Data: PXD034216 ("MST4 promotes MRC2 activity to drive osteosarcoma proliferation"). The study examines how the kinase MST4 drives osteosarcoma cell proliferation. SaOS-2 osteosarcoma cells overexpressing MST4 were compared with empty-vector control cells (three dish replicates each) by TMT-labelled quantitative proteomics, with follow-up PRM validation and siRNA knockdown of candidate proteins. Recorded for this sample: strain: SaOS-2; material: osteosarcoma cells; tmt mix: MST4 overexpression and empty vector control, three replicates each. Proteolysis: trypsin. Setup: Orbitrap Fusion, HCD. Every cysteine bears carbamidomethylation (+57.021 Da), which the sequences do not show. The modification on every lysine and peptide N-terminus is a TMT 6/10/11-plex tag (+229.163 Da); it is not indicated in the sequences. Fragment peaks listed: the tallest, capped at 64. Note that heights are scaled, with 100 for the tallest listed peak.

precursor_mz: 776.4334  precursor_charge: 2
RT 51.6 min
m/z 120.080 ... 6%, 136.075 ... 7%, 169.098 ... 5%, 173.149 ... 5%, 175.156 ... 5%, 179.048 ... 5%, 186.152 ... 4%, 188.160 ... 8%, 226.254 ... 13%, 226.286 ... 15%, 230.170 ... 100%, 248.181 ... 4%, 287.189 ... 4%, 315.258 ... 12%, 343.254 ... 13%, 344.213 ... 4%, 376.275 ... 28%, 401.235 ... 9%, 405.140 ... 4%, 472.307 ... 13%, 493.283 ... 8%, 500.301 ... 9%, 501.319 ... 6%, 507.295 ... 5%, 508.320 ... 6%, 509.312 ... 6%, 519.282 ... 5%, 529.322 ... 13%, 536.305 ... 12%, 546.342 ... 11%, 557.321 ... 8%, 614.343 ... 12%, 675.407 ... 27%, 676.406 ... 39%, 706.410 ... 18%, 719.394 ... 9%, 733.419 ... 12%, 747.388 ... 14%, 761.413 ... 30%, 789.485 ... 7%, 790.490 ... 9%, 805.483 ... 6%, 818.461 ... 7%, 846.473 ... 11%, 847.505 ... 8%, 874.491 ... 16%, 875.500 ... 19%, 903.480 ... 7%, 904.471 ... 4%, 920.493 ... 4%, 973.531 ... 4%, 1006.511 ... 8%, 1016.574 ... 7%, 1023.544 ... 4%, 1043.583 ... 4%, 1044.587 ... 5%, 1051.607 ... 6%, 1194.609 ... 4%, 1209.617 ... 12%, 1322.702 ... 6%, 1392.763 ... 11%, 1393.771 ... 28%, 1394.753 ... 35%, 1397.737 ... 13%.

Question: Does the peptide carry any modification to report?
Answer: Yes, it bears dioxidation on W4.

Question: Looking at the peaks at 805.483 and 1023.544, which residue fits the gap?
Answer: The residue mass of tryptophan (W) with dioxidation is 218.069, which matches the gap of 218.061.

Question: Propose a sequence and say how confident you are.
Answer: LGEW[Dioxidation]VGLCK (good)

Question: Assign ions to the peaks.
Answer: 230.170 -> intact tag; 315.258 -> a1; 343.254 -> b1; 376.275 -> y1; 405.140 -> internal GEW[Dioxidation]; 501.319 -> a3; 519.282 -> y2-NH3; 529.322 -> b3; 536.305 -> y2; 706.410 -> y4; 719.394 -> a4; 747.388 -> b4; 805.483 -> y5; 818.461 -> a5; 846.473 -> b5; 903.480 -> b6; 1006.511 -> y6-NH3; 1016.574 -> b7; 1023.544 -> y6; 1209.617 -> y8

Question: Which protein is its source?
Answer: Small ribosomal subunit protein eS12 (RPS12, P25398), residues 85 to 93.

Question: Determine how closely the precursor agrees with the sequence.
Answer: The calculated m/z equals 776.4339; accordingly, the error equals -0.6 ppm.

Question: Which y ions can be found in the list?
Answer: y1, y2, y4, y5, y6 and y8.